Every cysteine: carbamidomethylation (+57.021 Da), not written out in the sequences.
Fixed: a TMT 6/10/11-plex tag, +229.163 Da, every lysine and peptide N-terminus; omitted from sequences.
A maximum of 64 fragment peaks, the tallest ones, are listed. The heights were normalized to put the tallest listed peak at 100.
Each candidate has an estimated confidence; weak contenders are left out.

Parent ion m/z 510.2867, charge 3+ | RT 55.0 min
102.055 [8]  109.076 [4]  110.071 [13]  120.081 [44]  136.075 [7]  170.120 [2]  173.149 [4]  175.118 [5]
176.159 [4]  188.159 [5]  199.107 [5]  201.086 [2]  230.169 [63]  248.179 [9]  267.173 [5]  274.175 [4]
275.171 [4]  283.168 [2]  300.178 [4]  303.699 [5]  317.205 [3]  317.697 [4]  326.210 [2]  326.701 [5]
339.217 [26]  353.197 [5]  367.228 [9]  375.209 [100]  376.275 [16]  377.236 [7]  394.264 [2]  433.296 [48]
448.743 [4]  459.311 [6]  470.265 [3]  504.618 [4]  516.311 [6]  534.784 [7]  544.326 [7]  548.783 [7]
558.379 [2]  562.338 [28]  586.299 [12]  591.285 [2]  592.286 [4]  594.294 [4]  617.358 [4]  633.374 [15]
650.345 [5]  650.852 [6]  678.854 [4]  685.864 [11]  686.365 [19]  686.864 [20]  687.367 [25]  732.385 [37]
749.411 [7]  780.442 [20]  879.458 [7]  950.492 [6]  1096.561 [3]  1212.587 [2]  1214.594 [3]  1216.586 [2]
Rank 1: FRTDFAEGK
Estimated confidence: 99%
Other contenders: none close
Modifications: only the fixed ones
Molecular formula: C64[13C]8H111N15[15N]2O19
Theoretical neutral mass: 1527.8451 Da
Matched intensity: 62%
Cleavages seen: 8 of 8
From protein: DnaJ heat shock protein family (Hsp40) member C13 (Dnajc13, D4AFX7)
Protein positions: 100-108
Neutral mass: 1527.838 Da
Stretches of unproven order: none
Ions assigned:
  376.275 y1
  433.296 y2
  562.338 y3
  633.374 y4
  780.442 y5
  377.236 b1
  267.173 b2(2+)
  317.697 b3(2+)
  749.411 b4
  375.209 b4(2+)
  448.743 b5(2+)
  1096.561 b7
  548.783 b7(2+)
  544.326 y3-H2O
  516.311 b2-NH3
  617.358 b3-NH3
  732.385 b4-NH3
  879.458 b5-NH3
  950.492 b6-NH3
  201.086 AE internal
  102.055 Imm-E
  120.081 Imm-F
  230.169 whole tag

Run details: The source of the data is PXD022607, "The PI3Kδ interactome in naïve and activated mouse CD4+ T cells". In terms of species, the sample is from Mus musculus. The sample: material: CD4+ T cell blasts; extract: streptavidin affinity purification; mixed: p110δ-AviTag vs control pull-down, unstimulated vs TCR-stimulated. The proteins had been digested by trypsin. Fragmentation: HCD; instrument: Q Exactive Plus.